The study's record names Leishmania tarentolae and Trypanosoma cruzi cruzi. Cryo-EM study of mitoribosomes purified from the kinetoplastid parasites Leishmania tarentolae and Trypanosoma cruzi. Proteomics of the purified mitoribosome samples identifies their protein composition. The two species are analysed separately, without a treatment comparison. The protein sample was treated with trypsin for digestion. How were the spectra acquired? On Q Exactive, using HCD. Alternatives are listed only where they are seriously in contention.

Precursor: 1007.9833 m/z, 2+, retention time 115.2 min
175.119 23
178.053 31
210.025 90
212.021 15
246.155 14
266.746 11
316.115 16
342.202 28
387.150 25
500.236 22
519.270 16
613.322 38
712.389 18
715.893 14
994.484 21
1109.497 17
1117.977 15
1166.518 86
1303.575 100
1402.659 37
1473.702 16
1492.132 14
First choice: LIDAEAVHGDEQAFWSAR, very high
Molecular formula: C89H131N25O29; Calculated mass: 2013.9545 Da; Explained intensity: 68%; Bond coverage: 10 of 17; Neutral mass: 2013.952 Da
Fragment matches:
- 1303.575: y11
- 1166.518: y10
- 613.322: b6
- 1402.659: y12
- 342.202: b3
- 387.150: int(DAEA)
- 175.119: y1
- 994.484: y8
- 712.389: b7
- 1109.497: y9
- 1473.702: y13
- 316.115: int(DAE)
- 519.270: y4
- 246.155: y2